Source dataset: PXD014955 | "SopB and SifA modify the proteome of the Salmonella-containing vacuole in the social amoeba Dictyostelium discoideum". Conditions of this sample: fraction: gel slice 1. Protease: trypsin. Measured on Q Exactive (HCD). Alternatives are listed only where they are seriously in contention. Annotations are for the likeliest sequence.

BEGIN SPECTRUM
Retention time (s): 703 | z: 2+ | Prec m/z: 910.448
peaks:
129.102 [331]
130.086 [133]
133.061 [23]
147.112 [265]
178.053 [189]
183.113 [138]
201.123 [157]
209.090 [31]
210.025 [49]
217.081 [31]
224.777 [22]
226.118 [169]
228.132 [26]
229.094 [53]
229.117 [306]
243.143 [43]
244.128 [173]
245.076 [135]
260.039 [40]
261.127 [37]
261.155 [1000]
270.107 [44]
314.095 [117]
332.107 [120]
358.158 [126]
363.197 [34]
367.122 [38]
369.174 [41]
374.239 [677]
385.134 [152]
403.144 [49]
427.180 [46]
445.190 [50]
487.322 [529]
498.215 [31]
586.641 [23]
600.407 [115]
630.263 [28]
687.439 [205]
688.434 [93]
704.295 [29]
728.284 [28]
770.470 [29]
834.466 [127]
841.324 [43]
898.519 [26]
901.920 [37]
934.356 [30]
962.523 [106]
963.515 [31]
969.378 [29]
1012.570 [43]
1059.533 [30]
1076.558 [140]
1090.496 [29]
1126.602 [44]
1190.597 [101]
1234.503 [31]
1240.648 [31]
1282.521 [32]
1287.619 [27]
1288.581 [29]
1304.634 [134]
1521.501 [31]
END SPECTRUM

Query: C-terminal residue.
Lysine, symbol K.

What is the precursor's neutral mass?
Multiplying (m/z − 1.00728) by 2 gives a neutral mass of 1818.881 Da.

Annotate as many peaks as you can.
{"147.112": "y1", "261.155": "y2", "374.239": "y3", "487.322": "y4", "600.407": "y5", "687.439": "y6", "834.466": "y7", "962.523": "y8", "1076.558": "y9", "1190.597": "y10", "1304.634": "y11", "229.117": "b2", "358.158": "b3", "445.190": "b4", "630.263": "b6", "129.102": "y1-H2O", "130.086": "y1-NH3", "243.143": "y2-H2O", "244.128": "y2-NH3", "770.470": "y7-CH4SO", "1012.570": "y9-CH4SO", "1059.533": "y9-NH3", "1287.619": "y11-NH3", "427.180": "b4-H2O", "498.215": "b5-H2O", "841.324": "b8-NH3", "969.378": "b9-NH3", "201.123": "a2", "901.920": "parent-NH3^2+", "217.081": "int. ES", "228.132": "int. LN", "245.076": "int. DE", "314.095": "int. DES-H2O", "332.107": "int. DES", "403.144": "int. DESA"}

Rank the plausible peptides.
  LDESANNNQM[+15.9949]SLLLNK (0.99)